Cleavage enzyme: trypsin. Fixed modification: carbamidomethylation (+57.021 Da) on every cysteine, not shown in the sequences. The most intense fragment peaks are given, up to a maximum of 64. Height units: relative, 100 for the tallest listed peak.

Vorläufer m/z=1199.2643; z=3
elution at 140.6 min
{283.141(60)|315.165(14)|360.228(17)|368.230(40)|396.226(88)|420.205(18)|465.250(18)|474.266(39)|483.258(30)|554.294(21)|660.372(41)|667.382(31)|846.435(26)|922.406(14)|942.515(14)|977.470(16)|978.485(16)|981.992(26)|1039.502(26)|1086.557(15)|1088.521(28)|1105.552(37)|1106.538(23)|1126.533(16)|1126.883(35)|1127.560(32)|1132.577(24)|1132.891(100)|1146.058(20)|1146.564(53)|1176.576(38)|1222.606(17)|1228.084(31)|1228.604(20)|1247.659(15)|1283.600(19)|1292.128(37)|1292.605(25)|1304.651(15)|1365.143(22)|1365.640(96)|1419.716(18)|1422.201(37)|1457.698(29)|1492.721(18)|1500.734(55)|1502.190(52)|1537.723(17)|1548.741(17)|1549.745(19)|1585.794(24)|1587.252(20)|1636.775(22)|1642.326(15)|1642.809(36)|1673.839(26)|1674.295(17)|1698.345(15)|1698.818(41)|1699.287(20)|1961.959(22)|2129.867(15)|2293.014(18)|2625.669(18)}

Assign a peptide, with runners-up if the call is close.
- SIPQGISALFQYDVDATLEENKAQMADSVNNVK (98%)

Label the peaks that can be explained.
396.226 → int. IPQG
283.141 → int. PQG
1500.734 → y27^2
1146.564 → y21^2 13C
660.372 → y6
474.266 → y4
1176.576 → y11
1105.552 → y10
483.258 → b5
1088.521 → y20^2
846.435 → y8
1585.794 → y29^2
1961.959 → y18
1365.143 → y24^2
554.294 → int. PQGISA
1146.058 → y21^2
465.250 → b5-H2O
1548.741 → y28-NH3^2
360.228 → y3
977.470 → y9
1304.651 → y12
1698.345 → y31^2

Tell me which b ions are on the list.
b5.